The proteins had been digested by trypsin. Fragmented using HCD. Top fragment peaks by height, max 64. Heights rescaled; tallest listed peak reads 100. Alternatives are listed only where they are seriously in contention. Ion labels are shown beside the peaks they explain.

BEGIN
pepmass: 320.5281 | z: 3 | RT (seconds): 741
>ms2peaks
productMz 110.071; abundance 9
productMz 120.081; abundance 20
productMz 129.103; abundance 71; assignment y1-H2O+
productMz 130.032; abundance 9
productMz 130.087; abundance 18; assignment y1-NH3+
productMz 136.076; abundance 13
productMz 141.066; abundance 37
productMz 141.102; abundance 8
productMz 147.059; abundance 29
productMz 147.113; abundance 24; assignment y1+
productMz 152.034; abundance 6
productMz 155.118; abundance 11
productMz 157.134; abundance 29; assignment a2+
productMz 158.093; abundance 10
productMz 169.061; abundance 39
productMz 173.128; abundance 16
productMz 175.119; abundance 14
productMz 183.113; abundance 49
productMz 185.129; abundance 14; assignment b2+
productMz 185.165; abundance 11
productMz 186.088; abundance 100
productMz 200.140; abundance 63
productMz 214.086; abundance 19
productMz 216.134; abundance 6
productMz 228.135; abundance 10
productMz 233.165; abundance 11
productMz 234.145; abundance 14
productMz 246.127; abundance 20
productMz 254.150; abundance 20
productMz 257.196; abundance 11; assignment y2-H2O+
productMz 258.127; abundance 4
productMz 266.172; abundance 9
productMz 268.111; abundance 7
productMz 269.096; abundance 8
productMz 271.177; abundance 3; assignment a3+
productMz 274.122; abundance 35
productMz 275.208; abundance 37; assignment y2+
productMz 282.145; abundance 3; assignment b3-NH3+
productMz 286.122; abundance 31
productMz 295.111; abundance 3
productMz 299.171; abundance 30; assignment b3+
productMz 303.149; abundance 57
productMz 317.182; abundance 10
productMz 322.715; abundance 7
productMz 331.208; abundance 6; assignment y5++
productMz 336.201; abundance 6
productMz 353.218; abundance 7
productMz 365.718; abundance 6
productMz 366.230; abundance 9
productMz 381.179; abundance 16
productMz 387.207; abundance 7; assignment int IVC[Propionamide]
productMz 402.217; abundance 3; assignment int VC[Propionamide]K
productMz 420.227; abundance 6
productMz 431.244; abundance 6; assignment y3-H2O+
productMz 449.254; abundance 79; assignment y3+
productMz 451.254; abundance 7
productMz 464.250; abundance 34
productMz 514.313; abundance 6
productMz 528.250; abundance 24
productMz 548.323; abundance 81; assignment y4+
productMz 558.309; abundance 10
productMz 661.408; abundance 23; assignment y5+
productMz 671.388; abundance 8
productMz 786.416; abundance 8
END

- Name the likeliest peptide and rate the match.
  LANIVC[Propionamide]KK
Est. probability: 90%
Next best: none

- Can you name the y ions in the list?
  y1, y2, y3, y4 and y5.

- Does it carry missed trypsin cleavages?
  The peptide has 1, after K7.